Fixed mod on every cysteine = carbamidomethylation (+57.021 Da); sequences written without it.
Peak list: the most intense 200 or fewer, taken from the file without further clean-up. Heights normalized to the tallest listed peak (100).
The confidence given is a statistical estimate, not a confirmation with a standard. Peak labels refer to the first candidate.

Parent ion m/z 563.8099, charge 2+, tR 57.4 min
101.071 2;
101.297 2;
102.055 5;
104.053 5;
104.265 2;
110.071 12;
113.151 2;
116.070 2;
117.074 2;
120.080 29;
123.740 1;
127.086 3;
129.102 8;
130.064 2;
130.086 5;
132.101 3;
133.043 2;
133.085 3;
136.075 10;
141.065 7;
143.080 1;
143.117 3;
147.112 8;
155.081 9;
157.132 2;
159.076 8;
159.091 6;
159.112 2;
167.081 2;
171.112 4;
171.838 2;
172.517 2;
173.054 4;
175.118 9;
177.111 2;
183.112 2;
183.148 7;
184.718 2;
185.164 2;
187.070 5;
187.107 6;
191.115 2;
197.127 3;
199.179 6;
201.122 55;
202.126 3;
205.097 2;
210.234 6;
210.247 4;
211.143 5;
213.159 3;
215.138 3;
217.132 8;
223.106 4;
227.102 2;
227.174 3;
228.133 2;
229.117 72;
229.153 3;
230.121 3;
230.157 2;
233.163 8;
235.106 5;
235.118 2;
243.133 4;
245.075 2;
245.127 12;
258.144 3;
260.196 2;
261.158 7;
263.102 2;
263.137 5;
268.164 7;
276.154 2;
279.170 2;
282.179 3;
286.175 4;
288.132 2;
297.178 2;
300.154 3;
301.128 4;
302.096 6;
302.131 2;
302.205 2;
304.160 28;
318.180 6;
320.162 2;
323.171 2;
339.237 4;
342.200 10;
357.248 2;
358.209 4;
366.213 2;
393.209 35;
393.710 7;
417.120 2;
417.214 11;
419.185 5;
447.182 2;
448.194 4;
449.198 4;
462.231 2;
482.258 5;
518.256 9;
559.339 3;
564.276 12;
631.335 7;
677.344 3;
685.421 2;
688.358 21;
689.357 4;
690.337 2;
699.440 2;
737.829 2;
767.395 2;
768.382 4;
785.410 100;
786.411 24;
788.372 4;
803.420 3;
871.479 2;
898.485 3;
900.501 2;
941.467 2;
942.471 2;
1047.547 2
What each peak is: imm E 102.055, internal PG-CO 127.086, internal GL-CO 143.117, internal PG 155.081, internal GL 171.112, y1 175.118, internal LP-CO 183.148, internal LV-CO 185.164, internal LL-CO 199.179, a2 201.122, a2 isotope 202.126, internal LP 211.143, internal LV 213.159, internal LL 227.174, b2 229.117, b2 isotope 230.121, internal DE 245.075, internal LPG 268.164, y2 304.160, b3 342.200, y7++ 393.209, y7++ isotope 393.710, y3 419.185, internal PGLVD 482.258, y4 518.256, y5 631.335, y6 688.358, y6 isotope 689.357, y7-H2O 767.395, y7-NH3 768.382, y7 785.410, y7 isotope 786.411, y8 898.485
Candidate peptides:
1. DLLPGLVDER (99%)
Modifications: none
Monoisotopic mass: 1125.6030 Da
Intensity explained: 56%
Bond coverage: 8 of 9
From protein: Serine/threonine-protein kinase 31-like (LOC116298377, A0A6P8I296)
Location: 456-465
Observed mass: 1125.605 Da

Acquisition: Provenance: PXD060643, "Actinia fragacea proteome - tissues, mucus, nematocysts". Species of origin: Actinia fragacea. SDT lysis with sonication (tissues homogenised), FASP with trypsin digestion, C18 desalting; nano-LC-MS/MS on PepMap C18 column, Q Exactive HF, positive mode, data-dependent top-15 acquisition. Enzymatic digestion was performed using trypsin. Spectrometer: Q Exactive HF.